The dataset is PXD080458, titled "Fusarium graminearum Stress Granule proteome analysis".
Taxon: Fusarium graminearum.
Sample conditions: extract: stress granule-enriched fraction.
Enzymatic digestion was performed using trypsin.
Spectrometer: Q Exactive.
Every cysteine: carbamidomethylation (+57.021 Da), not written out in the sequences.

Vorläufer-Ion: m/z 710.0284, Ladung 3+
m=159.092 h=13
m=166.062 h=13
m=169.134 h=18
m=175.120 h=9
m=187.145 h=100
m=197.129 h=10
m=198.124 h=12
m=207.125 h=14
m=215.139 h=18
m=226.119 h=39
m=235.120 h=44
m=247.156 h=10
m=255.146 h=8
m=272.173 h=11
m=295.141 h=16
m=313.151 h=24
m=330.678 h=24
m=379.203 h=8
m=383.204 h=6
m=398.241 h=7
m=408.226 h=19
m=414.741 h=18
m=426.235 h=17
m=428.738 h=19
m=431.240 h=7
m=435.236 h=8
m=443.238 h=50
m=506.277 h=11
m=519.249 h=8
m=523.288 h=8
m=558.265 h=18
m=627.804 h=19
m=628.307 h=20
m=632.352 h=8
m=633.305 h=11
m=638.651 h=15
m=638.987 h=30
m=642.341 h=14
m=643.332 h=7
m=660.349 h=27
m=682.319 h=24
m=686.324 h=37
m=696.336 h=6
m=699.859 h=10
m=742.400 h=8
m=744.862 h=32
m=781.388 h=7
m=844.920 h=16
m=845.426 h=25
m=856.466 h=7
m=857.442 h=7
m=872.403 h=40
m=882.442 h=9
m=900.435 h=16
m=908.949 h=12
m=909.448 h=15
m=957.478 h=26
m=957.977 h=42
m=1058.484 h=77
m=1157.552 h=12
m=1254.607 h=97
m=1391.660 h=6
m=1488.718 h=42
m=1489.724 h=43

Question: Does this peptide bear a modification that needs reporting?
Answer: No, there is none to report.

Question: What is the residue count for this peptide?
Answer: 18 amino acid residues.

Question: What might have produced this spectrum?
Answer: TLPQSIPHPVWWQDGNPR 0.99

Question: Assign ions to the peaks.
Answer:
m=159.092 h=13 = immonium W
m=166.062 h=13 = ?
m=169.134 h=18 = ?
m=175.120 h=9 = y1
m=187.145 h=100 = a2
m=197.129 h=10 = b2-H2O
m=198.124 h=12 = internal PQ-CO
m=207.125 h=14 = internal PH-CO
m=215.139 h=18 = b2
m=226.119 h=39 = internal PQ
m=235.120 h=44 = internal PH
m=247.156 h=10 = ?
m=255.146 h=8 = y2-NH3
m=272.173 h=11 = y2
m=295.141 h=16 = internal PQS-H2O
m=313.151 h=24 = internal PQS
m=330.678 h=24 = ?
m=379.203 h=8 = ?
m=383.204 h=6 = ?
m=398.241 h=7 = ?
m=408.226 h=19 = ?
m=414.741 h=18 = ?
m=426.235 h=17 = internal LPQS
m=428.738 h=19 = b8-H2O 2+
m=431.240 h=7 = internal PHPV
m=435.236 h=8 = internal SIPH
m=443.238 h=50 = y4
m=506.277 h=11 = ?
m=519.249 h=8 = ?
m=523.288 h=8 = internal PQSIP
m=558.265 h=18 = y5
m=627.804 h=19 = y10 2+
m=628.307 h=20 = y10 2+ isotope
m=632.352 h=8 = ?
m=633.305 h=11 = ?
m=638.651 h=15 = y16 3+
m=638.987 h=30 = y16 3+ isotope
m=642.341 h=14 = ?
m=643.332 h=7 = ?
m=660.349 h=27 = internal PQSIPH
m=682.319 h=24 = ?
m=686.324 h=37 = y6
m=696.336 h=6 = y11 2+
m=699.859 h=10 = ?
m=742.400 h=8 = ?
m=744.862 h=32 = y12 2+
m=781.388 h=7 = ?
m=844.920 h=16 = y14 2+
m=845.426 h=25 = y14 2+ isotope
m=856.466 h=7 = b8-H2O
m=857.442 h=7 = ?
m=872.403 h=40 = y7
m=882.442 h=9 = ?
m=900.435 h=16 = y15-NH3 2+
m=908.949 h=12 = y15 2+
m=909.448 h=15 = y15 2+ isotope
m=957.478 h=26 = y16 2+
m=957.977 h=42 = y16 2+ isotope
m=1058.484 h=77 = y8
m=1157.552 h=12 = y9
m=1254.607 h=97 = y10
m=1391.660 h=6 = y11
m=1488.718 h=42 = y12
m=1489.724 h=43 = y12 isotope